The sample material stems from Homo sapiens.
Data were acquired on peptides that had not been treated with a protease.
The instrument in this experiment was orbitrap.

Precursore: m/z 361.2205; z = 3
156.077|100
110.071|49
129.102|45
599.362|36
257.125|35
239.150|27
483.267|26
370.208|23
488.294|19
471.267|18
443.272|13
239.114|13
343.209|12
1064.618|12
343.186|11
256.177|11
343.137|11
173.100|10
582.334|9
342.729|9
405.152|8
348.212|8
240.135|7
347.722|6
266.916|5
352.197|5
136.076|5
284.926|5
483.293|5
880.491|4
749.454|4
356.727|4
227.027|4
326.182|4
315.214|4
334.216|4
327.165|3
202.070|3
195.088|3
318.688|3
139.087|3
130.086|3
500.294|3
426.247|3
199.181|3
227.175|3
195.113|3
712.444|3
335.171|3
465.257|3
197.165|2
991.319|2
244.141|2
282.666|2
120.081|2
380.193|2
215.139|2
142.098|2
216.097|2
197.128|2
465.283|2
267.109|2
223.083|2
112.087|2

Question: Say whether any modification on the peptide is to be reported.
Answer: None.

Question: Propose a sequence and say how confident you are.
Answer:
1. VRSQKILTH - 0.99

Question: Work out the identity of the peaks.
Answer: y1 = 156.077 | imm(H) = 110.071 | b5 = 599.362 | y2 = 257.125 | b2-NH3 = 239.150 | y3 = 370.208 | b4 = 471.267 | a4 = 443.272 | y2-H2O = 239.114 | b3 = 343.209 | b2 = 256.177 | b5-NH3 = 582.334 | b6-NH3++ = 348.212 | b6-H2O++ = 347.722 | y3-H2O = 352.197 | y4 = 483.293 | b6++ = 356.727 | b3-NH3 = 326.182 | a3 = 315.214 | int RSQK = 500.294 | int IL-CO = 199.181 | int IL = 227.175 | b6 = 712.444 | int RS = 244.141 | b2-NH3++ = 120.081 | int LT = 215.139 | int SQ = 216.097 | int LT-H2O = 197.128 | y4-H2O = 465.283 | imm(R-NH3) = 112.087

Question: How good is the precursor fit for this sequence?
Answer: A theoretical m/z of 361.2207 puts the error at -0.7 ppm.